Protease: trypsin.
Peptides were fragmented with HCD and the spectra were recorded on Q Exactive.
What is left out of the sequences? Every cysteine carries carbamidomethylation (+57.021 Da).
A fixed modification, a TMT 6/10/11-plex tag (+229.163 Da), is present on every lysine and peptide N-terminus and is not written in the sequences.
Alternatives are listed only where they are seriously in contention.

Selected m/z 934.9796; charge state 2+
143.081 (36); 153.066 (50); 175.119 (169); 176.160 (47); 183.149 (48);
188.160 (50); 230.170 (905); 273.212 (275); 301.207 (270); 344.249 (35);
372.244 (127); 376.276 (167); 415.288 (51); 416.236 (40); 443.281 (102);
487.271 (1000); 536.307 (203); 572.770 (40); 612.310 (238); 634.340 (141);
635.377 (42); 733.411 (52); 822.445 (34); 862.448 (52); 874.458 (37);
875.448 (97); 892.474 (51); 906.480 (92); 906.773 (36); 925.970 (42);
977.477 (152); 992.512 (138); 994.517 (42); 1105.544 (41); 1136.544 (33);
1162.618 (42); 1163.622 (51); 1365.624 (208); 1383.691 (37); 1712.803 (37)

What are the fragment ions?
376.28: y1 | 536.31: y2 | 635.38: y3 | 892.47: y5 | 1136.54: y7 | 301.21: b1 | 372.24: b2 | 487.27: b3 | 634.34: b4 | 733.41: b5 | 862.45: b6 | 977.48: b7 | 1105.54: b8 | 874.46: y5-H2O | 875.45: y5-NH3 | 273.21: a1 | 344.25: a2 | 925.97: prec-H2O 2+ | 230.17: cleaved tag

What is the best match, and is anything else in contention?
AADFVEDQEVCK, probability 99%

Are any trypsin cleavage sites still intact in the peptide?
Zero missed sites.

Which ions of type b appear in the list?
b1, b2, b3, b4, b5, b6, b7 and b8.

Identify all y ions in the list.
y1, y2, y3, y5 and y7.

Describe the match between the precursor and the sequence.
The calculated m/z equals 934.9769; accordingly, the error equals +2.9 ppm.